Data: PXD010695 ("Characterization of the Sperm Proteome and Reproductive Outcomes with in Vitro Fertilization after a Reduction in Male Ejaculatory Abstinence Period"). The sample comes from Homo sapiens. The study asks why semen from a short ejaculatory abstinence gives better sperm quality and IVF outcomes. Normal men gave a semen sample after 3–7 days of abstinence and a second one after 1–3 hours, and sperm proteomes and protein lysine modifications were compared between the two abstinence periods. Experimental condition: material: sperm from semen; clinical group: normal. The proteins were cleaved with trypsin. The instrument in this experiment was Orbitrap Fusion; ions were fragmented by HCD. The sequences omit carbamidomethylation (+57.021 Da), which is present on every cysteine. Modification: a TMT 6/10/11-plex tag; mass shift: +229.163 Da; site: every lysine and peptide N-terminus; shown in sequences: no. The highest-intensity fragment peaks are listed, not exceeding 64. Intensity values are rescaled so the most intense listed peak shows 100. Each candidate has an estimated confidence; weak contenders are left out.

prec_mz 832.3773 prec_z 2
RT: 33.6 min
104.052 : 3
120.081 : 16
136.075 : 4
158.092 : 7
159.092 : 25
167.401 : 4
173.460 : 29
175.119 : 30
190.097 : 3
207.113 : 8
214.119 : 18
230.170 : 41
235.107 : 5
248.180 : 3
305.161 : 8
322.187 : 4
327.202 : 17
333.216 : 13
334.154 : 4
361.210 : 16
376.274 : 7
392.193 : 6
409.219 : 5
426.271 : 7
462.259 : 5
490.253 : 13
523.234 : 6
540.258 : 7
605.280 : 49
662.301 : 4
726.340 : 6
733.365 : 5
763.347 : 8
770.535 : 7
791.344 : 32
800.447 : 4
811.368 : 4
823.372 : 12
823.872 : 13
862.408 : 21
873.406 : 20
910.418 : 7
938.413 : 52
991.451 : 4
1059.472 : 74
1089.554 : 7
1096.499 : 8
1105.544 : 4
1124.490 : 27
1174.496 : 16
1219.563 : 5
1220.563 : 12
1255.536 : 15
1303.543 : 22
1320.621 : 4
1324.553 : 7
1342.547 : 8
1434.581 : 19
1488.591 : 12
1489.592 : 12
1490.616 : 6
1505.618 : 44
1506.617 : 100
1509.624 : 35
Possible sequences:
- MEDGEFWMSFR - confident
Molecular formula: C72[13C]4H107N16[15N]O21S2
Theoretical neutral mass: 1662.7373 Da
Precursor error: +1.6 ppm
Matched intensity: 60%
Backbone bonds with an ion: 10 of 10
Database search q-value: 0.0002
Organism: Homo sapiens
Order not fixed by the main ion series: none
Interpreted peaks:
* 175.119 = y1
* 322.187 = y2
* 409.219 = y3
* 540.258 = y4
* 726.340 = y5
* 873.406 = y6
* 1059.472 = y8
* 1174.496 = y9
* 1303.543 = y10
* 361.210 = b1
* 490.253 = b2
* 605.280 = b3
* 662.301 = b4
* 791.344 = b5
* 938.413 = b6
* 1124.490 = b7
* 1255.536 = b8
* 158.092 = y1-NH3
* 305.161 = y2-NH3
* 392.193 = y3-NH3
* 523.234 = y4-NH3
* 1324.553 = b9-H2O
* 333.216 = a1
* 462.259 = a2
* 763.347 = a5
* 910.418 = a6
* 1096.499 = a7
* 823.372 = prec-H2O++
* 207.113 = internal SF-CO
* 235.107 = internal SF
* 334.154 = internal FW
* 104.052 = Imm-M
* 120.081 = Imm-F
* 159.092 = Imm-W
* 230.170 = whole tag
* 823.872 = prec-H2O++ isotope